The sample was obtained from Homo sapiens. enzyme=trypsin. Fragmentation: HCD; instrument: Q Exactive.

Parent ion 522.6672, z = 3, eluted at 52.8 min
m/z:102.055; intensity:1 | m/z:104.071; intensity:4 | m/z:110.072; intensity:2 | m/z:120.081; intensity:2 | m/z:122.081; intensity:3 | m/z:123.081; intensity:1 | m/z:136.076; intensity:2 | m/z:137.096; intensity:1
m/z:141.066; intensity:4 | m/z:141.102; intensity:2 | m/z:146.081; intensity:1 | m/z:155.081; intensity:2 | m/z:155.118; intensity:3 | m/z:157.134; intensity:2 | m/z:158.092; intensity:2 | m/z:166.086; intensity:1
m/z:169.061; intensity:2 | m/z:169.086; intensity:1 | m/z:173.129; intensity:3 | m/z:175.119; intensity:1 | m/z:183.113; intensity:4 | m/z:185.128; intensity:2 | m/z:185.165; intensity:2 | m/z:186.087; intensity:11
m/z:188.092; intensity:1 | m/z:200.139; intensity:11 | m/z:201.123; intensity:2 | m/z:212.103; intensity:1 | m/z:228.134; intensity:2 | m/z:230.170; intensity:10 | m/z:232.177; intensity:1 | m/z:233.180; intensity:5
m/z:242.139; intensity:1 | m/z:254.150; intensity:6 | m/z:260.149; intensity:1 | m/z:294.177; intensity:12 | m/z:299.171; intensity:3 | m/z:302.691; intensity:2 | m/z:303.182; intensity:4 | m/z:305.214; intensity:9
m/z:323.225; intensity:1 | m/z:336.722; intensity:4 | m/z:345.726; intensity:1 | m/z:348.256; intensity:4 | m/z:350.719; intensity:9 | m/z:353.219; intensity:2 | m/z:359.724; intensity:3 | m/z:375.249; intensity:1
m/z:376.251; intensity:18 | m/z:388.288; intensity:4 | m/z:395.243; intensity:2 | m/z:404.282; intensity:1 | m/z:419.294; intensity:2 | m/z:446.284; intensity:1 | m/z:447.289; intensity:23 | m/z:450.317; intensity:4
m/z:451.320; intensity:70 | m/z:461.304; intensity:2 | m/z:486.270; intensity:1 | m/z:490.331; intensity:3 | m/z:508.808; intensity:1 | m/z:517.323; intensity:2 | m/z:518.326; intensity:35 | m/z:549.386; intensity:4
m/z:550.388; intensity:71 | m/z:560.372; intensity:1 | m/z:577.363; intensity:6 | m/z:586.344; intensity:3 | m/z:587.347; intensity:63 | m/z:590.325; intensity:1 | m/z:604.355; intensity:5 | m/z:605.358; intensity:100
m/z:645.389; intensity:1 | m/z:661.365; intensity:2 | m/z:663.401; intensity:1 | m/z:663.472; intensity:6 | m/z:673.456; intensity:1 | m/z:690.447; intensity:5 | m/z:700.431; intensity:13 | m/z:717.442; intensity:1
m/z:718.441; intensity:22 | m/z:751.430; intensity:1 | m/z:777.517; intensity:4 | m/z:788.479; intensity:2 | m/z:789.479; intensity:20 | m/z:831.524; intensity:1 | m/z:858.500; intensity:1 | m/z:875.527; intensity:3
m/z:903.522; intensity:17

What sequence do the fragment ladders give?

The neutral mass calculated from the precursor m/z 522.6672 and charge 3+ is 1564.980 Da.

Beginning at water plus a proton (19.018), read the y ions from the C-terminus:
y1 451.320: +432.302 = K(+304.21)
y2 550.388: +99.068 = V
y3 663.472: +113.084 = L/I
y4 777.517: +114.045 = N
What remains between the final y ion and the whole peptide (MH+)? 788.47 = a gap, left open

In the b series, reading runs from the N-terminus and begins at a proton (1.007):
b1 376.251: +375.244 = A with the terminal +304.21
b2 447.289: +71.038 = A
b3 518.326: +71.037 = A
b4 605.358: +87.032 = S
b5 718.441: +113.083 = L/I
b6 789.479: +71.038 = A
b7 903.522: +114.043 = N
Difference between MH+ less water and the last b ion: 644.45 = a gap, left open

Spectrum assigned to [+304.2071]-AAASIANIVK[+304.2071] (calc. 1564.980 Da). Caveat: nothing in these steps tells L from I.

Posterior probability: 99%
Annotation:
157.13	internal IA-CO
158.09	internal AN-CO
173.13	internal SI-CO
183.11	internal SI-H2O
185.13	internal IA
186.09	internal AN
200.14	internal NI-CO
201.12	internal SI
228.13	internal NI
299.17	internal IAN
305.21	tag ion
348.26	a1
376.25	b1
419.29	a2
447.29	b2
451.32	y1
490.33	a3
518.33	b3
550.39	y2
577.36	a4
587.35	b4-H2O
605.36	b4
663.47	y3
690.45	a5
700.43	b5-H2O
718.44	b5
777.52	y4
789.48	b6
831.52	y5-NH3
875.53	a7
903.52	b7